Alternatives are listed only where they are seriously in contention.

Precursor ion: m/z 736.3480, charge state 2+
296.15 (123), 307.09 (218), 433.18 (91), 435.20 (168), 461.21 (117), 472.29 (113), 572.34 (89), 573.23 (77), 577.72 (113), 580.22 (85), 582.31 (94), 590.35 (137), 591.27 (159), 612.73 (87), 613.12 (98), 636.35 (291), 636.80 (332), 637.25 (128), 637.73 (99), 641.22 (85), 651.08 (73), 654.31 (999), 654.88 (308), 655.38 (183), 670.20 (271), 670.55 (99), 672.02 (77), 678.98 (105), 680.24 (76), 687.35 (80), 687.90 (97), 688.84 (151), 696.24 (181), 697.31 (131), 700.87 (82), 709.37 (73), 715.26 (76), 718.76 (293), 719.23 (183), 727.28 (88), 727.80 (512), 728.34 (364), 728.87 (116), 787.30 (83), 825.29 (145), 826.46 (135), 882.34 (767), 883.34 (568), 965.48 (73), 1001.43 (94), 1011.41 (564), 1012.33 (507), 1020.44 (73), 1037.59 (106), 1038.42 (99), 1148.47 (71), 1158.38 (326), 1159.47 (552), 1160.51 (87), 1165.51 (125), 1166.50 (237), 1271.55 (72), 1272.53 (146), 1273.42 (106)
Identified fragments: y3 at 307.09 | y4 at 435.20 | y5 at 582.31 | y6 at 696.24 | y7 at 825.29 | y8 at 882.34 | y9 at 1011.41 | y10 at 1158.38 | y11 at 1271.55 | y11++ at 636.35 | b4 at 461.21 | b5 at 590.35 | b9 at 1037.59 | b10 at 1165.51 | b3-H2O at 296.15 | b5-H2O at 572.34 | b9-NH3 at 1020.44 | b10-NH3 at 1148.47 | prec-H2O++ at 727.28
Potential peptides:
  VTLFEGENFQGCK (99%)
Error: +0.1 ppm | Explained intensity: 31% | Bonds covered: 9 of 12 | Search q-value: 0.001 | Measured neutral mass: 1470.681 Da

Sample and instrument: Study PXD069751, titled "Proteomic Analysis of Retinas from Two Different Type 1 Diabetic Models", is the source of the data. Source organism: Mus musculus. Sample conditions: material: retina. The proteins were cleaved with trypsin. Data were collected with CID fragmentation on Orbitrap Eclipse. Fragment masses are of low resolution, good to about 0.5 m/z.